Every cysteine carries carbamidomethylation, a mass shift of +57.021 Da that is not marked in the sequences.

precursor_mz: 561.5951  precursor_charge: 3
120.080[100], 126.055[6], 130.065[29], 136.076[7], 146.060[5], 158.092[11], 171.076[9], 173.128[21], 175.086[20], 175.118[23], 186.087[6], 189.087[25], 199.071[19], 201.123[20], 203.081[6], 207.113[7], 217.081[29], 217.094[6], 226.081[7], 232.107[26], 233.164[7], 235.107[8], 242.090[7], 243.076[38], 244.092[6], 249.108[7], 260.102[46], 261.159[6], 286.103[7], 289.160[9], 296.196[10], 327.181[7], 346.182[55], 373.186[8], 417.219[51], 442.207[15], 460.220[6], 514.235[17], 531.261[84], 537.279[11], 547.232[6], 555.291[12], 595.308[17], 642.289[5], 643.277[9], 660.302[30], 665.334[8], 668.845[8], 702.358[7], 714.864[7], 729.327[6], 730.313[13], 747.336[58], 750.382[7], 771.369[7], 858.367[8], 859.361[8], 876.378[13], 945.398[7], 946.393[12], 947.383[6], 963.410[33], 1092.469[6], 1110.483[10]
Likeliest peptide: GW[+15.9949]LSLFSESENAGNR (confidence 0.75)
Measured neutral mass: 1681.763 Da
Matched peaks:
m/z 120.080: imm F
m/z 531.261: y5
m/z 747.336: y7
m/z 346.182: y3
m/z 417.219: y4
m/z 260.102: b2
m/z 963.410: y9
m/z 660.302: y6
m/z 217.081: int. SE
m/z 232.107: a2
m/z 189.087: int. SE-28
m/z 175.118: y1
m/z 173.128: int. LS-28
m/z 201.123: int. LS
m/z 199.071: int. SE-18
m/z 514.235: y5-17
m/z 442.207: b4-18
m/z 730.313: y7-17
m/z 876.378: y8
m/z 555.291: b5-18
m/z 158.092: y1-17
m/z 1110.483: y10
m/z 289.160: y2
m/z 643.277: y6-17
m/z 373.186: b3
m/z 858.367: y8-18
m/z 235.107: int. FS
m/z 242.090: b2-18
m/z 207.113: int. FS-28
m/z 233.164: int. LF-28
m/z 702.358: b6-18
m/z 226.081: int. EN-18
m/z 945.398: y9-18
m/z 729.327: y7-18
m/z 1092.469: y10-18
m/z 261.159: int. LF
m/z 460.220: b4
m/z 547.232: y10-17(2+)
m/z 186.087: int. NA
m/z 217.094: int. FS-18
m/z 244.092: int. EN
m/z 642.289: y6-18

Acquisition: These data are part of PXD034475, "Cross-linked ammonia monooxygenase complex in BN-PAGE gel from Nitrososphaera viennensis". The sample analysed here came from Nitrososphaera viennensis EN76. Sample details: strain: EN76; material: membrane protein complex (ammonia monooxygenase band); treatment: DSSO cross-linking; medium: freshwater medium with ammonium chloride and pyruvate, continuous culture; extract: DDM membrane extract, BN-PAGE band 7. The enzyme used for digestion was trypsin. Instrument: Q Exactive HF; fragmentation: HCD.